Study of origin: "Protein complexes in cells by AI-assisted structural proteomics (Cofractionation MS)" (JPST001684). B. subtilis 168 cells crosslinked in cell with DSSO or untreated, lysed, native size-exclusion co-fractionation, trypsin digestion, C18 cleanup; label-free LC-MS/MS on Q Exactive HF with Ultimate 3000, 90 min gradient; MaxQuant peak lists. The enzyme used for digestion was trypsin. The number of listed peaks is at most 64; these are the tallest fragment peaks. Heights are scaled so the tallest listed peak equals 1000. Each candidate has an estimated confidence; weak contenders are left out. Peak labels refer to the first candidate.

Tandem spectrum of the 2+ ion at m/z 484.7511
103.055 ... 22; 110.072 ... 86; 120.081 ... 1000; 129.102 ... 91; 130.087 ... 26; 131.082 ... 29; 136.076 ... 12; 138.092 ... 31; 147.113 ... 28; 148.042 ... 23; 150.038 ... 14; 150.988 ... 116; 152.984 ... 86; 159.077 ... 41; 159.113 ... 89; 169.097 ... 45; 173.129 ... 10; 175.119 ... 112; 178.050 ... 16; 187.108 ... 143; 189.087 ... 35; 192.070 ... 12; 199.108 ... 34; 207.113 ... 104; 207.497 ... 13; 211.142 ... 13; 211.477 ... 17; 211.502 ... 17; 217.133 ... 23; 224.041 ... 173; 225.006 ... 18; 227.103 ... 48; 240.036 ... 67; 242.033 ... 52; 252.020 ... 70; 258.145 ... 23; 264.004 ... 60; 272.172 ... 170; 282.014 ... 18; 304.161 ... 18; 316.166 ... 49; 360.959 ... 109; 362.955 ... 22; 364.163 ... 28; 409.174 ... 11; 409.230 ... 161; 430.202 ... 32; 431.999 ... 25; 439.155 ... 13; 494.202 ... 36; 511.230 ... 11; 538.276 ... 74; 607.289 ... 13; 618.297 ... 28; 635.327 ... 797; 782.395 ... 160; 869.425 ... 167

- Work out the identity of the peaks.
  175.119  y1 +R
272.172  y2 +P
409.230  y3 +H
538.276  y4 +E
635.327  y5 +P
782.395  y6 +F
869.425  y7 +S
187.108  b2 +VS
618.297  y5-NH3
169.097  b2-H2O
316.166  b3-H2O
159.113  a2
199.108  PE-CO internal
227.103  PE internal
364.163  PEH internal
511.230  FPEH internal
110.072  immonium H
120.081  immonium F

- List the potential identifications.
  VSFPEHPR
ID confidence: 0.99
Competing matches: nothing close

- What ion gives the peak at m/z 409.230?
  What appears at m/z 409.230 is y3, namely the last 3 residues (HPR), charge 1+.

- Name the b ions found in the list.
  b2.